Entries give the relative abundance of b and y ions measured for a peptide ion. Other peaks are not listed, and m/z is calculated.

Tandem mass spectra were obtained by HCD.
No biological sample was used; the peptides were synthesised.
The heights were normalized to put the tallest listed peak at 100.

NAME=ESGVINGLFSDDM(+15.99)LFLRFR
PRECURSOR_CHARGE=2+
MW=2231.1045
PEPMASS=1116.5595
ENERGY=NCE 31
mz	Rel. Int.	label
175.1190	76	y1
274.1034	16	b3
322.1874	20	y2
373.1718	72	b4
478.2885	12	y3
486.2558	16	b5
591.3726	12	y4
657.3203	16	b7
770.4043	36	b8
816.9138	52	y13²⁺
917.4727	12	b9
998.5604	100	y7
1008.5222	12	y17²⁺
1052.0382	28	y18²⁺
1113.5874	48	y8
1119.5317	32	b11
1234.5586	56	b12

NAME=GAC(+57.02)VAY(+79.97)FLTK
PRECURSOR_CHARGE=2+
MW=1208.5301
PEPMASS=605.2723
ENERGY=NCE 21
mz	Rel. Int.	label
129.0659	2	b2
147.1128	8	y1
248.1605	11	y2
289.0965	55	b3
388.1649	20	b4
459.2020	13	b5
508.3130	6	y4
541.2430	100	y8²⁺
576.7616	4	y9²⁺
702.2317	4	b6
751.3426	26	y5
822.3798	86	y6
849.3001	1	b7
921.4481	51	y7
962.3842	8	b8
1063.4319	6	b9
1081.4788	5	y8

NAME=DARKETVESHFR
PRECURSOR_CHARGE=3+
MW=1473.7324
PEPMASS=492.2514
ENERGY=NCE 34
mz	Rel. Int.	label
175.1190	55	y1
187.0713	5	b2
230.1268	17	y3²⁺
273.6428	33	y4²⁺
300.6586	10	b5²⁺
322.1874	29	y2
338.1641	10	y5²⁺
343.1725	9	b3
351.1825	17	b6²⁺
387.6983	10	y6²⁺
400.7167	15	b7²⁺
438.2221	8	y7²⁺
459.2463	38	y3
465.2380	32	b8²⁺
546.2783	89	y4
577.2834	7	b10²⁺
600.3100	18	b5
650.8177	4	b11²⁺
675.3209	100	y5
701.3577	13	b6
774.3893	15	y6
800.4261	6	b7
875.4370	5	y7
929.4687	7	b8

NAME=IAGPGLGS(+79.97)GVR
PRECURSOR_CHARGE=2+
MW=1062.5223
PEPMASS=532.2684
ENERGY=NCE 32
mz	Rel. Int.	label
175.1190	30	y1
185.1284	47	b2
242.1499	20	b3
331.2088	25	y3
396.2242	17	b5
411.6971	100	y8²⁺
440.2079	71	y9²⁺
475.7264	9	y10²⁺
555.2286	27	y5
668.3127	14	y6
725.3342	54	y7
822.3870	23	y8
879.4084	34	y9
950.4455	45	y10